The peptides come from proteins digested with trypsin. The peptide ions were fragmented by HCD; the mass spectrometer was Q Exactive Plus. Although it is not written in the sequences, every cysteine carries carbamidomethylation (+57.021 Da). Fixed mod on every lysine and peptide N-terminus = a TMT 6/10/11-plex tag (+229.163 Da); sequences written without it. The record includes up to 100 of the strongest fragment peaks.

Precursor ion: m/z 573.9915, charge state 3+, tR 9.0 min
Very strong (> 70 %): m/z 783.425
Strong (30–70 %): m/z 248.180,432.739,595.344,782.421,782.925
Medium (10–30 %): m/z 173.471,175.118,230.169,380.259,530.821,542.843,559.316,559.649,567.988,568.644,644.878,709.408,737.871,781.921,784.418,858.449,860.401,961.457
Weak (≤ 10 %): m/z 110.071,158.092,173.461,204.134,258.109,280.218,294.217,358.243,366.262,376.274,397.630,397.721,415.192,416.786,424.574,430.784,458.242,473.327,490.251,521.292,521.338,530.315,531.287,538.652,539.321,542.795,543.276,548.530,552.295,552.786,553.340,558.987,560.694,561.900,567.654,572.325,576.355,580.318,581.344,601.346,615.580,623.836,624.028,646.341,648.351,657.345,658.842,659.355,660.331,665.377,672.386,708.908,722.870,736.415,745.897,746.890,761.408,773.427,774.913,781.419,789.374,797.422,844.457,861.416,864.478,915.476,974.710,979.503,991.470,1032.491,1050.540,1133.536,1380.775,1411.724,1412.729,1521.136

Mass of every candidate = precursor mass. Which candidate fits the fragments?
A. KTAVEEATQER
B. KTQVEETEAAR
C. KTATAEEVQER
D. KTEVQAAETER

Best fit: C
b and y ions matched to peaks: 9 for A, 5 for B, 16 for C and 6 for D.

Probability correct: 0.99
Marked peaks: {"y1+": 175.12, "y4+": 531.29, "y5+": 660.33, "y6+": 789.37, "y7+": 860.40, "y8+": 961.46, "y9+": 1032.49, "y10+": 1133.54, "b1++": 294.22, "b3++": 380.26, "b4++": 430.78, "b6++": 530.82, "b7++": 595.34, "b8++": 644.88, "b9++": 708.91, "b10++": 773.43, "y1-NH3+": 158.09, "y3-NH3+": 415.19, "p-H2O+++": 567.99, "cleaved tag": 230.17, "b9++ isotope": 709.41}